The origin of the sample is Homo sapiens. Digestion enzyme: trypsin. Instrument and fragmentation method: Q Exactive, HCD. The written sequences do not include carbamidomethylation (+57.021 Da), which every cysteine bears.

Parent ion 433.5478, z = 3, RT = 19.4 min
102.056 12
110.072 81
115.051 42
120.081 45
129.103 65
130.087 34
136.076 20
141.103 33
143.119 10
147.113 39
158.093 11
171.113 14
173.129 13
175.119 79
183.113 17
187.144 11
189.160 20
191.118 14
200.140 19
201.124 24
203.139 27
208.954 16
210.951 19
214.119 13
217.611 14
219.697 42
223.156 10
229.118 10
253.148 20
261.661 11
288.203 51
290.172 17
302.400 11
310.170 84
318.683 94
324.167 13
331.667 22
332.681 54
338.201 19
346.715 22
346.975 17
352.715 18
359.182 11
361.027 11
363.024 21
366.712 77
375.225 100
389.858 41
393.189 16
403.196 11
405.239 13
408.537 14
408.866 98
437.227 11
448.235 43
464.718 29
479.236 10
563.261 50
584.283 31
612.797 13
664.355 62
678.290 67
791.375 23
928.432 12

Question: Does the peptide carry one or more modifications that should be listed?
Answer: Yes, record a diglycine remnant of ubiquitin on K2.

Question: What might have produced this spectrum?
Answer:
* QK[GG]HLDDCLR | 0.99

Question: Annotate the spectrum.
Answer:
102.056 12 none
110.072 81 immonium H
115.051 42 none
120.081 45 none
129.103 65 none
130.087 34 none
136.076 20 none
141.103 33 none
143.119 10 none
147.113 39 none
158.093 11 y1-NH3+
171.113 14 none
173.129 13 none
175.119 79 y1+
183.113 17 none
187.144 11 none
189.160 20 none
191.118 14 none
200.140 19 none
201.124 24 none
203.139 27 none
208.954 16 none
210.951 19 none
214.119 13 none
217.611 14 none
219.697 42 none
223.156 10 none
229.118 10 none
253.148 20 none
261.661 11 none
288.203 51 y2+
290.172 17 none
302.400 11 none
310.170 84 none
318.683 94 none
324.167 13 none
331.667 22 none
332.681 54 none
338.201 19 none
346.715 22 none
346.975 17 none
352.715 18 none
359.182 11 none
361.027 11 none
363.024 21 none
366.712 77 none
375.225 100 none
389.858 41 none
393.189 16 none
403.196 11 none
405.239 13 none
408.537 14 none
408.866 98 none
437.227 11 none
448.235 43 y3+
464.718 29 y7++
479.236 10 none
563.261 50 y4+
584.283 31 none
612.797 13 none
664.355 62 none
678.290 67 y5+
791.375 23 y6+
928.432 12 y7+

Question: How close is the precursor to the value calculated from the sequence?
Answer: The theoretical value, m/z 433.5472, yields a relative error of +1.4 ppm.

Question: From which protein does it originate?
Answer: Calmodulin-lysine N-methyltransferase (CAMKMT, Q7Z624), residues 50 to 58.

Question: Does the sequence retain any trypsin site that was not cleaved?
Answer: None present.